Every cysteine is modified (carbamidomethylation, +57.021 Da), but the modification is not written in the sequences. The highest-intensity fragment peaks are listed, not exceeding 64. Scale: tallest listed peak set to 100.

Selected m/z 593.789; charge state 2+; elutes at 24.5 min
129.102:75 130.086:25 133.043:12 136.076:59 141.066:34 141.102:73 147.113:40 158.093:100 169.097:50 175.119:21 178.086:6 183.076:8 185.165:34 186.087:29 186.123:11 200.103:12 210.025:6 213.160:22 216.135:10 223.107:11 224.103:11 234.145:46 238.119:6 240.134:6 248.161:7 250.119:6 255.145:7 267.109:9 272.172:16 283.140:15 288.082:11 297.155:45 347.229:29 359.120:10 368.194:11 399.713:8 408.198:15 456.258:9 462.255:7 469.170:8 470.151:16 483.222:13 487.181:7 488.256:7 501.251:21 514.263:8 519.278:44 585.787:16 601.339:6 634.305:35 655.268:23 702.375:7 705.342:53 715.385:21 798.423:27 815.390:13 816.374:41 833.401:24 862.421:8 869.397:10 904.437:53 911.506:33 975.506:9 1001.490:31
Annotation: y1-H2O 129.102 | y1-NH3 130.086 | int(AP-CO) 141.102 | y1 147.113 | a2 158.093 | int(AP) 169.097 | b2 186.087 | int(AQ) 200.103 | y2-H2O 216.135 | y2 234.145 | int(APA) 240.134 | a3 255.145 | b3 283.140 | int(N(deam)GD) 288.082 | int(PAQ) 297.155 | y3 347.229 | int(AN(deam)GD) 359.120 | int(APAQ) 368.194 | y8-H2O^2 408.198 | y4 462.255 | int(PAQAN(deam)) 483.222 | y10^2 501.251 | y5 519.278 | y6 634.305 | y7 705.342 | y8-H2O 815.390 | y8-NH3 816.374 | y8 833.401 | y9 904.437 | y10 1001.490
ID: NAPAQAN(deam)GDLSK
Confidence in the match: high
Other contenders: -
Modified residues: deamidation on N7
Elemental formula: C48H79N15O20
Calculated monoisotopic mass: 1185.5626 Da
Intensity explained: 65%
Cleavages seen: 10 of 11
Protein match: Lipoprotein (TDE_1190, Q73NG3)
Taxon: Treponema denticola
Measured neutral mass: 1185.563 Da

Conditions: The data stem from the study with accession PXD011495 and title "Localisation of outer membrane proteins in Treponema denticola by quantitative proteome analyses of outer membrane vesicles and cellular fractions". Biological source: Treponema denticola ATCC 35405. Sample conditions: strain: ATCC 35405. Digestion protease: trypsin. Data were collected with HCD fragmentation on Q Exactive.